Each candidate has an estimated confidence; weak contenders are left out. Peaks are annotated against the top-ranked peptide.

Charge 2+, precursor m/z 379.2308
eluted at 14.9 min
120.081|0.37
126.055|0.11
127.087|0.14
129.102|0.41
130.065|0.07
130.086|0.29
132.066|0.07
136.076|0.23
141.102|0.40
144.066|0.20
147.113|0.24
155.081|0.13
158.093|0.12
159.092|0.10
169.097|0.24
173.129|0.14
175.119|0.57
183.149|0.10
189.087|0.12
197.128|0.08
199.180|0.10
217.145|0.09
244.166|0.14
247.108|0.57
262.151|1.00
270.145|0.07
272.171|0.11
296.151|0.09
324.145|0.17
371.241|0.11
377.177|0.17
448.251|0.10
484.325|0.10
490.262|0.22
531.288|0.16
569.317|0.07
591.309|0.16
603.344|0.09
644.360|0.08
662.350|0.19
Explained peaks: 262.151 -> y2; 175.119 -> y1; 158.093 -> y1-NH3; 448.251 -> y4; 644.360 -> y6
Putative peptide: LVPSVSR (40%); else VPLVSSR (20%); else IITADPK (10%)
Another sequence also explains some of the peaks.
Measured neutral mass: 756.447 Da

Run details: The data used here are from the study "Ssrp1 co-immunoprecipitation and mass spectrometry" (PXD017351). Sample origin: Mus musculus. Sample conditions: strain: E14 embryonic stem cells; material: cells; treatment: bait: 3HA-Ssrp1; extract: anti-HA immunoprecipitation. Proteins were subjected to digestion with trypsin. MS2 spectra: HCD, acquired on Q Exactive.